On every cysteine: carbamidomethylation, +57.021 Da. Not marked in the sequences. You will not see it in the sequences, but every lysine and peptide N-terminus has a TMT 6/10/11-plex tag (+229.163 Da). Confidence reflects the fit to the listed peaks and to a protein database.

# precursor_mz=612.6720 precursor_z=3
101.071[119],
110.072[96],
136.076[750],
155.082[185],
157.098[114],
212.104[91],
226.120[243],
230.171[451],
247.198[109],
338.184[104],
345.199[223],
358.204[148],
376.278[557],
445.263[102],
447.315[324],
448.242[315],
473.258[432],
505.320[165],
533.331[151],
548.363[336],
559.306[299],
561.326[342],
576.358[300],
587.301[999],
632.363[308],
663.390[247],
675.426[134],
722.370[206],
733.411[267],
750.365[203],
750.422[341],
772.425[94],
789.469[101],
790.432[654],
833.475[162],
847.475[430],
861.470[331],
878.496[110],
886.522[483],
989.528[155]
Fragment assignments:
Imm-Q 101.071
internal QP 226.120
cleaved tag 230.171
y1 376.278
y2 447.315
b1 448.242
a2 533.331
y3 548.363
b2 561.326
b3 632.363
y4 663.390
b4 733.411
y5 750.422
b5-H2O 772.425
b5 790.432
a6 833.475
y6 847.475
b6 861.470
b7 989.528
Top candidate: W[+31.9898]LATGAQPSDTAK
Chance of being right: 90%
Also possible: nothing close
Calculated monoisotopic mass: 1834.9831 Da
Precursor error: +6.0 ppm
Share of listed intensity explained: 52%
Cleavages seen: 12 of 12
From protein: Small ribosomal subunit protein bS16 (rpsP, B8FRL6)
Residues: 59-71
Neutral mass: 1834.994 Da
Stretches of unproven order: none

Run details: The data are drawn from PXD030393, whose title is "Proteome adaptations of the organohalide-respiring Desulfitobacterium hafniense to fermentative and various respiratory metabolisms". This one is from Desulfitobacterium hafniense DCB-2. Peptides were generated by digestion with trypsin. Acquisition: HCD on Orbitrap Fusion Lumos.